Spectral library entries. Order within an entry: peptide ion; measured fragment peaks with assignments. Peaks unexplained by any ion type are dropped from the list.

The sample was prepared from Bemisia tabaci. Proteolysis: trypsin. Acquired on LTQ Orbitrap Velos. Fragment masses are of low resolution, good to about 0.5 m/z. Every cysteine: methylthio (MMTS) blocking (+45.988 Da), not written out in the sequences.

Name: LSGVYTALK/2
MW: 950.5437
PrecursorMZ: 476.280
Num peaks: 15
147.03 2 y1
173.10 7 a2
201.10 17 b2
240.22 4 b3-H2O
419.85 4 y8++
467.34 95 p-H2O++
520.30 2 b5
595.29 53 y5
596.41 3 y5 isotope
694.37 5 y6
751.40 100 y7
752.44 6 y7 isotope
805.47 3 b8
838.38 27 y8
839.38 1 y8 isotope
Confidence in the match: 99%

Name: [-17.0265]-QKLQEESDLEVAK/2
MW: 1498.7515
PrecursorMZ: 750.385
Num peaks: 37
446.38 27 y4
481.34 13 b4
542.14 12 y5-NH3
559.32 39 y5
560.27 10 y5 isotope
592.30 18 b5-H2O or b10++
610.37 19 b5
674.29 22 y6
675.30 7 y6 isotope
739.38 11 b6
741.57 77 p-H2O++
761.39 45 y7
762.40 17 y7 isotope
872.35 9 y8-H2O
890.35 79 y8
891.38 27 y8 isotope
923.35 10 b8-H2O
941.33 27 b8
942.31 11 b8 isotope
1019.30 100 y9
1020.33 38 y9 isotope
1036.36 7 b9-H2O
1054.39 14 b9
1129.32 8 y10-H2O
1130.41 20 y10-NH3
1131.38 9 y10-NH3 isotope
1147.36 31 y10
1148.40 17 y10 isotope
1183.40 13 b10
1184.32 10 b10 isotope
1260.44 24 y11
1261.54 13 y11 isotope
1282.49 19 b11
1283.44 11 b11 isotope
1353.46 21 b12
1354.41 6 b12 isotope
1371.52 7 y12-NH3
Confidence in the match: 99%

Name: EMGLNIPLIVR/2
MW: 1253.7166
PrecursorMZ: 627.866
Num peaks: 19
431.33 2 b4
500.44 3 y4
527.23 15 b5-H2O
545.31 4 b5
597.44 100 y5
598.43 30 y5 isotope
619.02 4 p-H2O++
640.33 55 b6-H2O
658.34 8 b6
659.37 3 b6 isotope
710.49 19 y6
711.60 11 y6 isotope
824.52 28 y7
825.52 11 y7 isotope
963.49 3 b9-H2O
994.54 9 y9
995.56 4 y9 isotope
1080.52 2 b10
1081.55 1 b10 isotope
Confidence in the match: 99%